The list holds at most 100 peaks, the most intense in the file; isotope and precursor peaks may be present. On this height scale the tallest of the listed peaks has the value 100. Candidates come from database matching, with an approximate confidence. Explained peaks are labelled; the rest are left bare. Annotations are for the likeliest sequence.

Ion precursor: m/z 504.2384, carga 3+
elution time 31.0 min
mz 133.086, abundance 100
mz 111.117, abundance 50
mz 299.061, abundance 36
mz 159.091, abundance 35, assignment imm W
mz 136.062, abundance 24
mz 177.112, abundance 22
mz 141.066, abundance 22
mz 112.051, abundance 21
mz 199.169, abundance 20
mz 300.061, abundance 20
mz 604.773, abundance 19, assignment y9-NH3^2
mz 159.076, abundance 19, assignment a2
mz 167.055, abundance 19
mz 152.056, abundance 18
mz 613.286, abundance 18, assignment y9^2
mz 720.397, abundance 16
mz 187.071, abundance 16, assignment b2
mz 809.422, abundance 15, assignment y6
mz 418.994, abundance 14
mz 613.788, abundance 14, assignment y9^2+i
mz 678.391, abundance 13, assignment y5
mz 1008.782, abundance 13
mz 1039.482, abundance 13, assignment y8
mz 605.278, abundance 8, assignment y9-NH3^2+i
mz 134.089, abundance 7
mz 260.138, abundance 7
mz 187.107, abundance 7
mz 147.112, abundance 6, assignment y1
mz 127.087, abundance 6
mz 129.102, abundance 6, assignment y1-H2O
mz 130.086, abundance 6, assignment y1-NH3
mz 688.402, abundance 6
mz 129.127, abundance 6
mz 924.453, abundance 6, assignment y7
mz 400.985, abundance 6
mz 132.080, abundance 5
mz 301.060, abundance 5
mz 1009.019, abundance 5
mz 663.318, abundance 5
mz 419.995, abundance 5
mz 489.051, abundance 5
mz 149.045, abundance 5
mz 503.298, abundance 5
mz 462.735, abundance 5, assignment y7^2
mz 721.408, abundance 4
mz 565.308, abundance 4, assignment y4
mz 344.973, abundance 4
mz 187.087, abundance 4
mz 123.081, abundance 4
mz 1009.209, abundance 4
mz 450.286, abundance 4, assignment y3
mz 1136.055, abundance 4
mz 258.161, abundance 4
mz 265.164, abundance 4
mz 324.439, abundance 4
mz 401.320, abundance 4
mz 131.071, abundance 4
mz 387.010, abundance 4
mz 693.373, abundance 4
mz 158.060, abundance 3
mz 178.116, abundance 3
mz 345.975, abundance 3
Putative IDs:
* ADVWDDMLDRFK | 99%
Formula: C67H99N17O21S
Calculated mass: 1509.6922 Da
Precursor mass error: +0.8 ppm
Protein's organism: Caulobacter vibrioides
Measured neutral mass: 1509.693 Da
Residues the ladder does not order: A1-D2, R10-F11

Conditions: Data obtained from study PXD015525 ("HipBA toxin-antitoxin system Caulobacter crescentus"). The biological source of the sample is Caulobacter vibrioides NA1000. Conditions of this sample: strain: NA1000; material: cells; genotype: wild type; time: exponential phase; medium: PYE; extract: SCX fraction, IMAC phosphopeptide enrichment. The protease here was trypsin. The mass spectrometer used was Q Exactive, with HCD as the fragmentation method.